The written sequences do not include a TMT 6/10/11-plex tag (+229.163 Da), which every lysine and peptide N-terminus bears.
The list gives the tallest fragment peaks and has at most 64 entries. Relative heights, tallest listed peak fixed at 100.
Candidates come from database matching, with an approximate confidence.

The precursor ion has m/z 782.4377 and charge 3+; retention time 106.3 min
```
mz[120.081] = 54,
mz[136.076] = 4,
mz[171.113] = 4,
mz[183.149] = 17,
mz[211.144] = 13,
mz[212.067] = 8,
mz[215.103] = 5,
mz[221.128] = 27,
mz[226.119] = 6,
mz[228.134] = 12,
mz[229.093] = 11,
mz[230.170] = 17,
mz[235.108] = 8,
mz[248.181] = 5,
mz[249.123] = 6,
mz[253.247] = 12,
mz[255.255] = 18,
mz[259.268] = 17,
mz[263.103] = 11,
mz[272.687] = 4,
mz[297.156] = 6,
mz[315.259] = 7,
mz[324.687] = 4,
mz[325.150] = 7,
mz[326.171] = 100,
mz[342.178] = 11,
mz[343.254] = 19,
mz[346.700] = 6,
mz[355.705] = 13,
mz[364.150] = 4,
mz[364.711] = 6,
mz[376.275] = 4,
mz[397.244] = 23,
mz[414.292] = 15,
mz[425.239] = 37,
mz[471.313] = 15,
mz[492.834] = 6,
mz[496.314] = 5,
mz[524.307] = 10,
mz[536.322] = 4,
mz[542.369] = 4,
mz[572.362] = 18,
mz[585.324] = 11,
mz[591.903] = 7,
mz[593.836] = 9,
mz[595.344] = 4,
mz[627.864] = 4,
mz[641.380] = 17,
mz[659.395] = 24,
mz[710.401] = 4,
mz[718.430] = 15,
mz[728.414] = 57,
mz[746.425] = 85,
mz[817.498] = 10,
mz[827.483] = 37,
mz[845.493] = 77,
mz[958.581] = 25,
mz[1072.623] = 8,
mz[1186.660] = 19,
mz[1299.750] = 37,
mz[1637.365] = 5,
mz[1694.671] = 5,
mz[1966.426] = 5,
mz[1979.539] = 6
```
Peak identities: 343.254 -> b1, 414.292 -> b2, 471.313 -> b3, 572.362 -> b4, 659.395 -> b5, 746.425 -> b6, 845.493 -> b7, 958.581 -> b8, 1072.623 -> b9, 1186.660 -> b10, 1299.750 -> b11, 263.103 -> y2-NH3, 364.150 -> y3-NH3, 641.380 -> b5-H2O, 728.414 -> b6-H2O, 827.483 -> b7-H2O, 315.259 -> a1, 718.430 -> a6, 817.498 -> a7, 171.113 -> internal-VA, 183.149 -> internal-LP-CO, 211.144 -> internal-LP, 215.103 -> internal-DV, 221.128 -> internal-TF-CO, 228.134 -> internal-IN, 229.093 -> internal-NN, 249.123 -> internal-TF, 326.171 -> internal-PLD, 342.178 -> internal-INN, 425.239 -> internal-PLDV, 524.307 -> internal-PLDVV, 595.344 -> internal-PLDVVA, 120.081 -> Imm-F, 230.170 -> cleaved tag
Proposed sequence: LAGTSSVINNLPLDVVAATFN - 0.99
PTMs: only the fixed ones; Formula: C102[13C]4H174N25[15N]O33; Precursor error: +3.0 ppm; Peptide ends: one end was not made by the enzyme

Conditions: The sample was taken from Lathyrus oleraceus subsp. oleraceus. Recorded for this sample: material: seed protein isolate. Protein digestion was performed with trypsin. MS used: Q Exactive.